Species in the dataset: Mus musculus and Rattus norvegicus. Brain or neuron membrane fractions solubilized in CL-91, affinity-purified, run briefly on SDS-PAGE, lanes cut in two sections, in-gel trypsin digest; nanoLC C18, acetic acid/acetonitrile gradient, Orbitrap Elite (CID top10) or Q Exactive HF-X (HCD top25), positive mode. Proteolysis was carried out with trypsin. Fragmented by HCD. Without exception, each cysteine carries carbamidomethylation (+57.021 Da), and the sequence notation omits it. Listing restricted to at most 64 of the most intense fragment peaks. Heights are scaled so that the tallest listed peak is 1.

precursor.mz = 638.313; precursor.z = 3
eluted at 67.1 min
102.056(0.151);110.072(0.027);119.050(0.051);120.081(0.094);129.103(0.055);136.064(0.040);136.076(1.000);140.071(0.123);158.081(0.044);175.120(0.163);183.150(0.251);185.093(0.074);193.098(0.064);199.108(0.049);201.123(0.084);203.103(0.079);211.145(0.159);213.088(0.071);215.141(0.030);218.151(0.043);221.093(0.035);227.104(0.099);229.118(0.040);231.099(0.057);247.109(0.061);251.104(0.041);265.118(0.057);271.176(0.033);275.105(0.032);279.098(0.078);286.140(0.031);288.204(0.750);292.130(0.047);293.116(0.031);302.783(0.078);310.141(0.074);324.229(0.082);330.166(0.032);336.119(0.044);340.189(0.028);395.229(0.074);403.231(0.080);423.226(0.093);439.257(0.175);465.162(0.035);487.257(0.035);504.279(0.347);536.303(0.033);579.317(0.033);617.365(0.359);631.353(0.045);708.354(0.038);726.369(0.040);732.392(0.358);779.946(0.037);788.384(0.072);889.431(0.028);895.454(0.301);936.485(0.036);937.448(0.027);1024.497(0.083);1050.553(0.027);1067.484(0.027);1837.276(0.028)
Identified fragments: a1 = 102.056 | imm. Y = 136.076 | y1 = 175.120 | internal-PI-CO = 183.150 | internal-GY-CO = 193.098 | internal-TP = 199.108 | internal-LD-CO = 201.123 | a2 = 203.103 | internal-PI = 211.145 | b2-H2O = 213.088 | internal-IT = 215.141 | internal-GY = 221.093 | internal-LD = 229.118 | b2 = 231.099 | internal-YD-CO = 251.104 | internal-YE-CO = 265.118 | y2-NH3 = 271.176 | internal-YE-H2O = 275.105 | internal-YD = 279.098 | internal-LDG = 286.140 | y2 = 288.204 | internal-YE = 293.116 | b3-H2O = 310.141 | internal-PIL = 324.229 | internal-DIT = 330.166 | internal-DGY = 336.119 | y3 = 403.231 | b4-H2O = 423.226 | internal-PILD = 439.257 | internal-DGYE = 465.162 | y4-NH3 = 487.257 | y4 = 504.279 | y5 = 617.365 | b7-H2O = 708.354 | b7 = 726.369 | y6 = 732.392 | b8 = 889.431 | y7 = 895.454 | y8 = 1024.497
Assignment: ETPILDGYEYDITDLR (confident)
PTMs: none | Calculated mass: 1911.9102 Da | Cleavages seen: 10 of 15 | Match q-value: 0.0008 | Observed mass: 1911.917 Da | Order not fixed by the main ion series: E1-T2, P3-G7